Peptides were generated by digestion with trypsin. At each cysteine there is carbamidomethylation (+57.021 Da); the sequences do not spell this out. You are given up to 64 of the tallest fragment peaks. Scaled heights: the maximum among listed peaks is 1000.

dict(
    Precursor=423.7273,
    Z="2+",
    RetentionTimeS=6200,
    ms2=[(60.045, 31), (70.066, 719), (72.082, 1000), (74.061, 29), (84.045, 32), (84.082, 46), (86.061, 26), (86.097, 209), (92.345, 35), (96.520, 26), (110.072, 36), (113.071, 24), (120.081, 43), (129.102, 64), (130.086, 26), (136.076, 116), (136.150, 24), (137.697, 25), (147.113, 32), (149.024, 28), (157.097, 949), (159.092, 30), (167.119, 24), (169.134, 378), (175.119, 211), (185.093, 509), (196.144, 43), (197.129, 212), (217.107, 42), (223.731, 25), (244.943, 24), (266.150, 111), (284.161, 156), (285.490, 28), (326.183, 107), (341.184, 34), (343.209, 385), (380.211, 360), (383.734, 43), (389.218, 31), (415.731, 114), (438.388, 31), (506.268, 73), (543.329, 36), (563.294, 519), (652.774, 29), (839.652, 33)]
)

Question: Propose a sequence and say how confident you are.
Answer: SPVGYPAR [99%]

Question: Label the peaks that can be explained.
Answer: {"y1": 175.119, "y3": 343.209, "y4": 506.268, "y5": 563.294, "y7(2+)": 380.211, "b2": 185.093, "b3": 284.161, "b4": 341.184, "y3-NH3": 326.183, "b3-H2O": 266.150, "a1": 60.045, "a2": 157.097, "int PV-CO": 169.134, "int PV": 197.129, "Imm-P": 70.066, "Imm-V": 72.082, "Imm-Y": 136.076}